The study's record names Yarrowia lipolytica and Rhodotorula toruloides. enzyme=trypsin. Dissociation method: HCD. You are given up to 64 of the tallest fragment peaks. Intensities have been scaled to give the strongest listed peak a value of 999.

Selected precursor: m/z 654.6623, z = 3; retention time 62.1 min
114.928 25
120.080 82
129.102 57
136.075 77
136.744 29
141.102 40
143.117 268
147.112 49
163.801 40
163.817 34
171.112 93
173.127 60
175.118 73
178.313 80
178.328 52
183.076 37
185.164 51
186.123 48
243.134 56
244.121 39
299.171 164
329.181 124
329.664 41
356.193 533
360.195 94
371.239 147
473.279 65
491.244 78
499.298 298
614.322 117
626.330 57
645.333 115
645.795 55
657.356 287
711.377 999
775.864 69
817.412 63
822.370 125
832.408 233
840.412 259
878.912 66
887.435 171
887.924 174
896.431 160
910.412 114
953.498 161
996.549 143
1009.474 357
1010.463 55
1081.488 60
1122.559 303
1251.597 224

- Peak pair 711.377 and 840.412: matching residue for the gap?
  Gap: 129.035 | Match: glutamate (E) | Residue mass: 129.043

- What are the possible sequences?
  GIQIMDHDVLEPDQPVR [0.99]

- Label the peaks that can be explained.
  * 143.117 = a2
* 171.112 = b2
* 175.118 = y1
* 186.123 = y3 2+
* 243.134 = internal LE
* 299.171 = b3
* 356.193 = y6 2+
* 371.239 = y3
* 499.298 = y4
* 614.322 = y5
* 711.377 = y6
* 775.864 = y13 2+
* 832.408 = y14 2+
* 840.412 = y7
* 887.435 = y15-H2O 2+
* 887.924 = y15-NH3 2+
* 896.431 = y15 2+
* 910.412 = b8
* 953.498 = y8
* 1009.474 = b9
* 1122.559 = b10
* 1251.597 = b11

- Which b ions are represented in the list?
  b2, b3, b8, b9, b10 and b11.

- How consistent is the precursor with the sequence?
  The calculated m/z is 654.6632, so the error is -1.3 ppm.